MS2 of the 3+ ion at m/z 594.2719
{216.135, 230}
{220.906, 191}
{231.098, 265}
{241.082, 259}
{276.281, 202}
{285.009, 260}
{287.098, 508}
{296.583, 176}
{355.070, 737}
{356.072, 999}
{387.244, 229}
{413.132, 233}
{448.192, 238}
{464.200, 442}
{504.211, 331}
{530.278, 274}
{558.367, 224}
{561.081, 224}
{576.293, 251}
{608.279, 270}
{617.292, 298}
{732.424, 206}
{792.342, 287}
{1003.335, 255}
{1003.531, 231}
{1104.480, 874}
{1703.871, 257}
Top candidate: DGNYVKPSQDNVDSKD
How sure: 0.90
Lower-ranked matches: -
PTMs: none
Elemental formula: C73H113N21O31
Error: +1.5 ppm
Matched intensity: 30%
Backbone bonds with an ion: 5 of 15
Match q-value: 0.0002
Protein match: Transcriptional repressor OPI1 (OPI1, P21957)
Location: 389-404
Measured neutral mass: 1779.794 Da
Fragment ions: 464.200 is y_4 | 792.342 is y_7 | 504.211 is y_9^2 | 287.098 is b_3 | 1104.480 is b_10 | 608.279 is y_11-NH3^2

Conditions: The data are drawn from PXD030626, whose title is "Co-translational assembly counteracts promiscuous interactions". The sample originates from Saccharomyces cerevisiae. Sample conditions: material: affinity pull-down eluate. Enzyme used for proteolysis: trypsin. Source instrument: Orbitrap Fusion Lumos. These are deconvoluted peaks, so an ion of higher charge, the precursor included, can appear at its 1+ m/z.